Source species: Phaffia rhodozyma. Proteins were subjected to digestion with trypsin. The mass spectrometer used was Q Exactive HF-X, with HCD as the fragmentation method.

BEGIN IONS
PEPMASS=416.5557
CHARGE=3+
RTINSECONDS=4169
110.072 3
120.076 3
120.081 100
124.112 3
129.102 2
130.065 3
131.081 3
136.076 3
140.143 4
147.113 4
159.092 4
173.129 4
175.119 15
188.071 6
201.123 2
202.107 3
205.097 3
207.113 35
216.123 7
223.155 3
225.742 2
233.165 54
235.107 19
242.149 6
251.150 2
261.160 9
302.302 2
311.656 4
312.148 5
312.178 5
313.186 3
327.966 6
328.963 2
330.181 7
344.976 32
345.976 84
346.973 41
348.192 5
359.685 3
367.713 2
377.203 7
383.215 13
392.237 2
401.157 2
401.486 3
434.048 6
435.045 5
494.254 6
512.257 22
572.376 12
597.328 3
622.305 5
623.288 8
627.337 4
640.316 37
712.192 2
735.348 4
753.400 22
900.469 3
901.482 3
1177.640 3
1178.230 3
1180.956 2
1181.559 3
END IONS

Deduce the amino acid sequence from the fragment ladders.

Neutral mass 1246.645 Da (precursor m/z 416.5557, 3+).

y series, reading in from the C-terminus, initial value water plus a proton (19.018):
y1 175.119: +156.101 = R
y2 312.178: +137.059 = H
y3 383.215: +71.037 = A
y4 512.257: +129.042 = E
y5 640.316: +128.059 = Q
y6 753.400: +113.084 = L/I
y7 900.469: +147.069 = F
The whole peptide (MH+) lies 347.18 above the last y ion, matching a gap, not read here

In the b series, reading runs from the N-terminus and begins at a proton (1.007):
b2 261.160: +260.153 = perhaps F + L/I (order unknown)
b3 348.192: +87.032 = S

Combined: [260.153]SFLQEAHR. These steps give only the mass of each gap. L is written for L/I.

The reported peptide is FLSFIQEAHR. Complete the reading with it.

260.153 Da is FL, whose residues add up to 260.152.
The peptide's calculated mass is 1246.646 Da.

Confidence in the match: very strong, 99%
Peak annotations:
m/z 110.072: imm H
m/z 120.081: imm F
m/z 173.129: internal LS-CO
m/z 175.119: y1
m/z 201.123: internal LS
m/z 207.113: internal SF-CO
m/z 233.165: a2
m/z 235.107: internal SF
m/z 242.149: internal IQ
m/z 261.160: b2
m/z 311.656: y5-H2O++
m/z 312.148: y5-NH3++
m/z 312.178: y2
m/z 330.181: b3-H2O
m/z 348.192: b3
m/z 377.203: y6++
m/z 383.215: y3
m/z 494.254: y8++
m/z 512.257: y4
m/z 622.305: y5-H2O
m/z 623.288: y5-NH3
m/z 640.316: y5
m/z 753.400: y6
m/z 900.469: y7